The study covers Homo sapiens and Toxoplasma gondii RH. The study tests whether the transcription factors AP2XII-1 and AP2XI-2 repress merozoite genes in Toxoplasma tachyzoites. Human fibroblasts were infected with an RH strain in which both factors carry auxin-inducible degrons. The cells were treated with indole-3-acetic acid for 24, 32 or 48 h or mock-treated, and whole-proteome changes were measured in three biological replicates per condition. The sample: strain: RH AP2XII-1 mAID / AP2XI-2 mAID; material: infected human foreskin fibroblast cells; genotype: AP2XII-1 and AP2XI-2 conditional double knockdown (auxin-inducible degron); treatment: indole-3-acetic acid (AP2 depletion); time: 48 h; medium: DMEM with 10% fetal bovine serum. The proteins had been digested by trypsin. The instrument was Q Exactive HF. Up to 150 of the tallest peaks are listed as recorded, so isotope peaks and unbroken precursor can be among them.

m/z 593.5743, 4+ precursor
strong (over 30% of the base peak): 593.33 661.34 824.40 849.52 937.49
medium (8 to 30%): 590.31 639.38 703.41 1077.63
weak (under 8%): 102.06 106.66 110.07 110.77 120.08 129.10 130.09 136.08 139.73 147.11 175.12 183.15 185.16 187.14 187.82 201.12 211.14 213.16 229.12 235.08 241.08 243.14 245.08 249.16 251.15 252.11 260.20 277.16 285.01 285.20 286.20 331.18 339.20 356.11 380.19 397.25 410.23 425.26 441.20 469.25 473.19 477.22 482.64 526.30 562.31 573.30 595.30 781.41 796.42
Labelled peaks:
147.11 y(1)
260.20 y(2)
397.25 y(3)
526.30 y(4)
639.38 y(5)
849.52 y(7)
425.26 y(7)++
1077.63 y(9)
252.11 b(2)
477.22 b(4)
590.31 b(5)
661.34 b(6)
331.18 b(6)++
824.40 b(7)
937.49 b(8)
469.25 b(8)++
129.10 y(1)-H2O
130.09 y(1)-NH3
235.08 b(2)-NH3
562.31 a(5)
796.42 a(7)
183.15 internal-IP-CO
185.16 internal-LV-CO
201.12 internal-VE-CO
211.14 internal-IP
213.16 internal-LV
229.12 internal-VE
243.14 internal-LE
245.08 internal-ED
251.15 internal-HL
277.16 internal-YL
339.20 internal-PQL
380.19 internal-LEH
473.19 internal-VEED
573.30 internal-PQLAY
102.06 E immonium
110.07 H immonium
136.08 Y immonium
Rank 1: NHPQLAYLVEEDIPILEHLK (99%)
Modified residues: none
Formula: C109H171N27O32
Theoretical neutral mass: 2370.2583 Da
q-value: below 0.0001
From protein: Nucleosome assembly domain-containing protein (BN1205_082390, B9PTY1)
Position in protein: 104-123
Organism: Toxoplasma gondii
Measured neutral mass: 2370.268 Da